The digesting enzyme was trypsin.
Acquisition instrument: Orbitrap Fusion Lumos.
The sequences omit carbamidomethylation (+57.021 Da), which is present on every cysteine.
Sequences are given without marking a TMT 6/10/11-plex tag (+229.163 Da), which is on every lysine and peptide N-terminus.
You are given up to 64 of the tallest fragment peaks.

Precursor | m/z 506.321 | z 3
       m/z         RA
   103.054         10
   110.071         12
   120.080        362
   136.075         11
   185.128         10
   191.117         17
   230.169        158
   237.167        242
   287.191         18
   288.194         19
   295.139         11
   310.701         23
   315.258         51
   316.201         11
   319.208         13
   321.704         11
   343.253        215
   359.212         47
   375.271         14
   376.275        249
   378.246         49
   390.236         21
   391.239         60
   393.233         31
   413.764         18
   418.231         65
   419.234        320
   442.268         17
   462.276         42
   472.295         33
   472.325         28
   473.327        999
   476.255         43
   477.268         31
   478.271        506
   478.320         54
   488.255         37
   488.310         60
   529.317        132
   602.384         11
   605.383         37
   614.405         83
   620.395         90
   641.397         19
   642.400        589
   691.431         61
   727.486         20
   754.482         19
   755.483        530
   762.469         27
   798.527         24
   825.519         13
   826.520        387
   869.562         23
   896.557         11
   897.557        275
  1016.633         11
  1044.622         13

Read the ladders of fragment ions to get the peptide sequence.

Precursor at m/z 506.321 and 3+, hence neutral mass 1515.941 Da.

y ions in order from the C-terminus, measured from water plus a proton (19.018):
y1 376.275: +357.257 = K(+229.16)
y2 473.327: +97.052 = P
y3 620.395: +147.068 = F
y4 691.431: +71.036 = A
y5 762.469: +71.038 = A
From the end of the y ladder to the whole peptide (MH+): 754.48 = a gap of unknown composition

b-ion ladder, read starting at the N-terminus, from a single proton (1.007):
b1 343.253: +342.246 = L/I with the terminal +229.16
b2 472.295: +129.042 = E
b3 529.317: +57.022 = G
b4 642.400: +113.083 = L/I
b5 755.483: +113.083 = L/I
b6 826.520: +71.037 = A
b7 897.557: +71.037 = A
b8 1044.622: +147.065 = F
Beyond the last b ion, up to the whole peptide (MH+, less water): 454.32 = a mass that would fit K(+229.16) + P

The peptide matched here is IEGLLAAFPK; its mass is calculated as 1515.943 Da. Caveat: nothing in these steps tells L from I.

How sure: very strong, 99%
Marked peaks:
* 120.080 = Imm-F
* 185.128 = internal LA
* 230.169 = cleaved tag
* 237.167 = y2(2+)
* 310.701 = y3(2+)
* 315.258 = a1
* 343.253 = b1
* 376.275 = y1
* 472.295 = b2
* 473.327 = y2
* 529.317 = b3
* 602.384 = y3-H2O
* 614.405 = a4
* 620.395 = y3
* 642.400 = b4
* 691.431 = y4
* 727.486 = a5
* 755.483 = b5
* 762.469 = y5
* 798.527 = a6
* 826.520 = b6
* 869.562 = a7
* 897.557 = b7
* 1016.633 = a8
* 1044.622 = b8